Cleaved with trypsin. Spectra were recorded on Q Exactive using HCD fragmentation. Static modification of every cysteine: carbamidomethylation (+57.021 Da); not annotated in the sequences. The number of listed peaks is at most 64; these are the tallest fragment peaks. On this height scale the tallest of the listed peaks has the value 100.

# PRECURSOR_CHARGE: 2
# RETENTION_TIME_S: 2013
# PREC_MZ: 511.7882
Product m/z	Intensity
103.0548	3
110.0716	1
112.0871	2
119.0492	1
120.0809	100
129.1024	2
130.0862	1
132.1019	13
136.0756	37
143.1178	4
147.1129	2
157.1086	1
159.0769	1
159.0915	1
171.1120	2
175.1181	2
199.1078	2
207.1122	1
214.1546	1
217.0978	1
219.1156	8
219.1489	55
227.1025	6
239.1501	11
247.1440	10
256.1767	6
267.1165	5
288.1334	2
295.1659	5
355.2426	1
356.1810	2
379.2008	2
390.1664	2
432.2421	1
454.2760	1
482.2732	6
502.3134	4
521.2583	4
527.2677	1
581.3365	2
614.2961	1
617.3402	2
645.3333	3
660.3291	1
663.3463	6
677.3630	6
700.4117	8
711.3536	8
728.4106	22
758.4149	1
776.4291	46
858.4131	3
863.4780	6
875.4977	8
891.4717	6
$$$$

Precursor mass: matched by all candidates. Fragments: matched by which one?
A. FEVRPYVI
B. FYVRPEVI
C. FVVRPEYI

Choice C, FVVRPEYI. Matched b and y ions per candidate: 3 for A, 3 for B and 10 for C.

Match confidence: almost certain, 99%
Assigned peaks:
  120.08 imm(F)
  219.15 a2
  776.43 y6
  136.08 imm(Y)
  728.41 b6
  132.10 y1
  247.14 b2
  875.50 y7
  700.41 a6
  863.48 a7
  891.47 b7
  227.10 int. PE
  256.18 int. VR
  482.27 int. VRPE
  677.36 y5
  295.17 y2
  521.26 y4
  502.31 b4
  199.11 int. PE-CO
  390.17 int. PEY
  112.09 imm(R-NH3)
  758.41 y6-H2O
  660.33 y5-NH3
  355.24 int. VVR